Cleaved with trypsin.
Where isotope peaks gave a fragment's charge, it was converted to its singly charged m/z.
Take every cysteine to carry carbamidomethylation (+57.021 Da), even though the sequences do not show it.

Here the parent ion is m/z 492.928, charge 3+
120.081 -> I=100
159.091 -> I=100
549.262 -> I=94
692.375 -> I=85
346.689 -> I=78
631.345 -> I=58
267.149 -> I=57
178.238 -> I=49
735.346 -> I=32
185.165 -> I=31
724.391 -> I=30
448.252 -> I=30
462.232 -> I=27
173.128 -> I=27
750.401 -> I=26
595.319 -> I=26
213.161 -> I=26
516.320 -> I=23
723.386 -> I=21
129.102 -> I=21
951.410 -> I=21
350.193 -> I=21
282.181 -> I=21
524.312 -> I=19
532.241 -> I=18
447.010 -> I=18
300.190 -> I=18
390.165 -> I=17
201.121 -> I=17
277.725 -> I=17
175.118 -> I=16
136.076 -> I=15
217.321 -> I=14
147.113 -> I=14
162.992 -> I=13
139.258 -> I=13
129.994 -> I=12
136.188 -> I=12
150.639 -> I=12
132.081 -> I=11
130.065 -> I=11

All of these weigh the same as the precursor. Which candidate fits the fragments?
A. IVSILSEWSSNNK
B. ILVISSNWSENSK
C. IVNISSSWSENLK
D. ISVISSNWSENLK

Option A. The matched b and y ions number 7 for A, 2 for B, 2 for C and 3 for D.

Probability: 0.99
Assignments:
y1-H2O: 129.10
y1: 147.11
imm W: 159.09
a2: 185.17
b2: 213.16
b3-H2O: 282.18
b3: 300.19
y4: 462.23
y5-NH3: 532.24
y5: 549.26
y6: 735.35
y8: 951.41